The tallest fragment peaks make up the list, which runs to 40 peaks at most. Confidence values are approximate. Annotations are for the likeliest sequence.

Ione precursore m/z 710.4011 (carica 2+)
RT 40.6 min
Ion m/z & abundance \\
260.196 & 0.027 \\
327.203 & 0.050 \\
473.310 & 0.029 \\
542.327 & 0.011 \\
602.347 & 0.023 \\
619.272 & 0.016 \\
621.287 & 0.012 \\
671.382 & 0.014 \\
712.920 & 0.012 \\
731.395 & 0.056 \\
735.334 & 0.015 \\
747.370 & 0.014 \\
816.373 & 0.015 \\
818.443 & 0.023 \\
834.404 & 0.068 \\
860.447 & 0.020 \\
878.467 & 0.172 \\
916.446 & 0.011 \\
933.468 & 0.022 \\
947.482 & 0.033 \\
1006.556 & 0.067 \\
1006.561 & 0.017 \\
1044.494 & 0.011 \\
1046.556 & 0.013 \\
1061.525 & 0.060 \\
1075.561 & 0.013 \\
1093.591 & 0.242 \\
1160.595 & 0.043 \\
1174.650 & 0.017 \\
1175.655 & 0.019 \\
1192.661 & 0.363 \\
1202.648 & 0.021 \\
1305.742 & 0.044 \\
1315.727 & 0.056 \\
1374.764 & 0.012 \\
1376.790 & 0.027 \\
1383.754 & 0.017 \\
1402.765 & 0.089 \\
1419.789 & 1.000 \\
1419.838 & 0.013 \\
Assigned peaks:
260.196 → y2
473.310 → y4
602.347 → y5
731.395 → y6
878.467 → y7
1006.556 → y8
1093.591 → y9
1192.661 → y10
1305.742 → y11
327.203 → b3
542.327 → b5
818.443 → b7
947.482 → b8
1061.525 → b9
1160.595 → b10
860.447 → y7-H2O
1174.650 → y10-H2O
671.382 → b6-H2O
1044.494 → b9-NH3
1419.789 → precursor
1175.655 → y10-H2O isotope
First choice: NIVSKFEENVLK
Probability: 0.99
Modifications: none
Calculated monoisotopic mass: 1418.7769 Da
Measured neutral mass: 1418.788 Da

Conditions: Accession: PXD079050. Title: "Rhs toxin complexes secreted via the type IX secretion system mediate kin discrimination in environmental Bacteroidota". The sample originates from Chryseobacterium nematophagum. Conditions of this sample: material: culture supernatant (secreted proteins); time: overnight culture; extract: TCA precipitation. Proteins were cut into peptides with trypsin. Instrument for these spectra: timsTOF HT.